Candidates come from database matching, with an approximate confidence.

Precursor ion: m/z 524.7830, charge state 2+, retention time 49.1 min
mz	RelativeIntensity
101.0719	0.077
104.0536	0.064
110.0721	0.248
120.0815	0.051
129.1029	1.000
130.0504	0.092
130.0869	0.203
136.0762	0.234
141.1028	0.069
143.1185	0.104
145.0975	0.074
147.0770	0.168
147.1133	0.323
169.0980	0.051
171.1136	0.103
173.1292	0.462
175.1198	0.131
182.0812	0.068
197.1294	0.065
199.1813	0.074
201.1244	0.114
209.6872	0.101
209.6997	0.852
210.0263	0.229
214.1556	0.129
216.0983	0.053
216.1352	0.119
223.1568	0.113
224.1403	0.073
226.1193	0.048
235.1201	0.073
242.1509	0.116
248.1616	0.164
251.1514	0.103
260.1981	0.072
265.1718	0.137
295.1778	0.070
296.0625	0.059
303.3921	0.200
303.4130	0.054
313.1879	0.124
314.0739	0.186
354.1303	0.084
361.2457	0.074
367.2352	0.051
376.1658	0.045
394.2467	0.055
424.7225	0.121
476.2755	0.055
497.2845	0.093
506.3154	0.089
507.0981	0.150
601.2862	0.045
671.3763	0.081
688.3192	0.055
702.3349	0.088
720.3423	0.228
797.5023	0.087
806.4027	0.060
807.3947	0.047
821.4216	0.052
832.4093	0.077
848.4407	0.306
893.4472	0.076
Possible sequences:
1. SLKEDDITK (0.99)
Modified residues: none
Chemical formula: C44H77N11O18
Precursor error: +6.3 ppm
Intensity explained: 36%
Bond coverage: 6 of 8
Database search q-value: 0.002
Precursor neutral mass: 1047.551 Da
Cleavage: one end was not made by the enzyme
Fragment matches:
129.1029  y1-18
130.0869  y1-17
147.1133  y1
173.1292  a2
201.1244  b2
248.1616  y2
361.2457  y3
424.7225  y7(2+)
476.2755  y4
688.3192  b6
702.3349  y6-18
720.3423  y6
848.4407  y7

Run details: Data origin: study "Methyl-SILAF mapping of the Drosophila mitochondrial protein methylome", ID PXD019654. This one is from Drosophila melanogaster. Cleaved with trypsin. Fragmentation = HCD.